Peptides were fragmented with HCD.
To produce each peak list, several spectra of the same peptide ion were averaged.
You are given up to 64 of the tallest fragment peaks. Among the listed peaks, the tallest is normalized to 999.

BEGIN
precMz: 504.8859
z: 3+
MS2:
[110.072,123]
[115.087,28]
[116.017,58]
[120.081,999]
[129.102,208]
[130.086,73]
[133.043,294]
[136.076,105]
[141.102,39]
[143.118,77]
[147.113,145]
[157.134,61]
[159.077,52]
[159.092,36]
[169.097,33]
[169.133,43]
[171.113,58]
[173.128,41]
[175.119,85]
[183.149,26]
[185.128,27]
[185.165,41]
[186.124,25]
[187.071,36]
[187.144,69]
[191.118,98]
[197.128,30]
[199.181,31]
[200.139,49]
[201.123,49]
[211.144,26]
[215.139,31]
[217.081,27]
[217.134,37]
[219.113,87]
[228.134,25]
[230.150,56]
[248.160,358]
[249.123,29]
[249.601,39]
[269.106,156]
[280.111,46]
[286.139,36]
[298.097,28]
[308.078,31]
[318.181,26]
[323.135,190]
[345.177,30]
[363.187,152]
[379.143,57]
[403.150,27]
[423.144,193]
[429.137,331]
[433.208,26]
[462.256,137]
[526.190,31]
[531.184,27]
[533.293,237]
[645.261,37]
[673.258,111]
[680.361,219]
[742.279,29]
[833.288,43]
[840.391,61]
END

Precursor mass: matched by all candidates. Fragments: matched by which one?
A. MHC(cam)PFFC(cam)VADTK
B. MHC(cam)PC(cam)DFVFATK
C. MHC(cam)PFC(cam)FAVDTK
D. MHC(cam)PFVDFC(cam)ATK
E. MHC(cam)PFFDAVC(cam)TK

Candidate C. Matches (b and y ions) = 9 for A, 5 for B, 12 for C, 7 for D and 7 for E.

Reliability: almost certain
Marked peaks: imm H = 110.072 | imm F = 120.081 | y1-H2O = 129.102 | y1-NH3 = 130.086 | imm C(cam) = 133.043 | internal-AV-CO = 143.118 | y1 = 147.113 | internal-AV = 171.113 | internal-FA-CO = 191.118 | internal-DT = 217.081 | internal-FA = 219.113 | y2-H2O = 230.150 | y2 = 248.160 | b2 = 269.106 | internal-AVD = 286.139 | internal-HC(cam) = 298.097 | internal-FAV = 318.181 | y3-H2O = 345.177 | y3 = 363.187 | internal-C(cam)FA = 379.143 | b3 = 429.137 | internal-FAVD = 433.208 | y4 = 462.256 | b4 = 526.190 | y5 = 533.293 | a5 = 645.261 | b5 = 673.258 | y6 = 680.361 | b6 = 833.288 | y7 = 840.391